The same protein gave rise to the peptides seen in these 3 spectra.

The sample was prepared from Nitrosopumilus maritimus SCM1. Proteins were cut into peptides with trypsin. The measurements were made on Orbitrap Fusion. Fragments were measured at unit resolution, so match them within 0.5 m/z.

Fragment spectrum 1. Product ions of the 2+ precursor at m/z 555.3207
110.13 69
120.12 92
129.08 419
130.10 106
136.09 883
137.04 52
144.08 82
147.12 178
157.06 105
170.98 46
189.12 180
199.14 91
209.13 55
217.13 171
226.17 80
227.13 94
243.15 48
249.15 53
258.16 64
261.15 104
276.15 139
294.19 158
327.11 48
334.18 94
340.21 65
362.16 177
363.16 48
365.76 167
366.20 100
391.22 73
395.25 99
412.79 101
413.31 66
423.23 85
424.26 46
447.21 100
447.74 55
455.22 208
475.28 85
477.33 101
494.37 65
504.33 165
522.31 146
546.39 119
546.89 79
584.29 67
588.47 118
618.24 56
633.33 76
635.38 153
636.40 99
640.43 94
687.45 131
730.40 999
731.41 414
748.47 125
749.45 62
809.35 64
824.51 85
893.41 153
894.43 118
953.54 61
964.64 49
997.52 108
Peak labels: 730.40 b7-H2O | 129.08 a2 | 731.41 b7-H2O 13C | 147.12 y1 | 362.16 y3 | 504.33 b5-H2O | 635.38 b6 | 522.31 b5 | 687.45 y6 | 748.47 b7 | 546.39 parent-H2O 2+ | 588.47 y5 | 157.06 b2 | 261.15 y2 | 477.33 y8 2+ | 412.79 y7 2+ | 395.25 a4 | 423.23 b4 | 475.28 y4 | 824.51 y7 | 110.13 immonium H | 494.37 a5 | 258.16 a3 | 749.45 b7 13C | 953.54 y8 | 363.16 y3 13C | 243.15 y2-H2O
Proposed sequence: GVEHVLLTNK, 99%

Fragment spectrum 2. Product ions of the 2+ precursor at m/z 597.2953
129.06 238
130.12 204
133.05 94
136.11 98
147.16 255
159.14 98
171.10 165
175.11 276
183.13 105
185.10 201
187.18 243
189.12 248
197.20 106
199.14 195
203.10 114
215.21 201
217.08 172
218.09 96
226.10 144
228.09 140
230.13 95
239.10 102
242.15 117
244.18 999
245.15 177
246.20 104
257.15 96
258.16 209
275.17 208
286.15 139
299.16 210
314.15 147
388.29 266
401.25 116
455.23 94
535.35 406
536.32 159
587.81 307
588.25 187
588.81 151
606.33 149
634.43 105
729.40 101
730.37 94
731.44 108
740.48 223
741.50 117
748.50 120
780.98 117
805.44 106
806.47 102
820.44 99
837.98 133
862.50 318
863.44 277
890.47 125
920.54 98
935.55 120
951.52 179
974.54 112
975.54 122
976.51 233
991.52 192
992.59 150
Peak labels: 535.35 y4 | 862.50 y7 | 587.81 parent-H2O 2+ | 175.11 a2 | 388.29 y3 | 147.16 y1 | 258.16 y2-NH3 | 275.17 y2 | 185.10 b2-H2O | 991.52 y8 | 536.32 y4 13C | 992.59 y8 13C | 314.15 b3-H2O | 748.50 y6 | 203.10 b2 | 974.54 y8-NH3 | 731.44 y6-NH3 | 634.43 y5 | 257.15 y2-H2O
Proposed sequence: DSENNVFLQK, 99%

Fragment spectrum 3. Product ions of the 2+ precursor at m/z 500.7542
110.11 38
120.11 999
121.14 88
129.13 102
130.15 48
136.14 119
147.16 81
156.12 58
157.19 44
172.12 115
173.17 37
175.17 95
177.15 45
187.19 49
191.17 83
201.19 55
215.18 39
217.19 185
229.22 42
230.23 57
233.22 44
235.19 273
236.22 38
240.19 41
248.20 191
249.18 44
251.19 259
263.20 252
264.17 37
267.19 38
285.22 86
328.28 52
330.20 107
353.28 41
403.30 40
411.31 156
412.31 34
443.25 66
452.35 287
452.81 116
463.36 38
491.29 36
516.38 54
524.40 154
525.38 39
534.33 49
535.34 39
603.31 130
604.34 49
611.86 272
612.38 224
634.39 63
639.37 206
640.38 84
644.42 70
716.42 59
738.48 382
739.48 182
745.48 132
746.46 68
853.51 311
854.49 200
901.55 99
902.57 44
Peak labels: 738.48 y6 | 853.51 y7 | 235.19 a2 | 263.20 b2 | 639.37 y5 | 854.49 b7 | 248.20 y2 | 739.48 y6 13C | 411.31 y3 | 524.40 y4 | 136.14 immonium Y | 129.13 y1-H2O | 640.38 y5 13C | 147.16 y1 | 230.23 y2-H2O | 525.38 y4 13C | 412.31 y3 13C
Proposed sequence: FDVDLYTK, 99%

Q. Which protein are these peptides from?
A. PfkB domain protein (Nmar_0922, A9A2A7).

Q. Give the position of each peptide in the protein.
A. FDVDLYTK (40-47), DSENNVFLQK (142-151), GVEHVLLTNK (188-197).

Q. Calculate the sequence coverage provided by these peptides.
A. The peptides include 28 of the 289 residues of the protein (10%).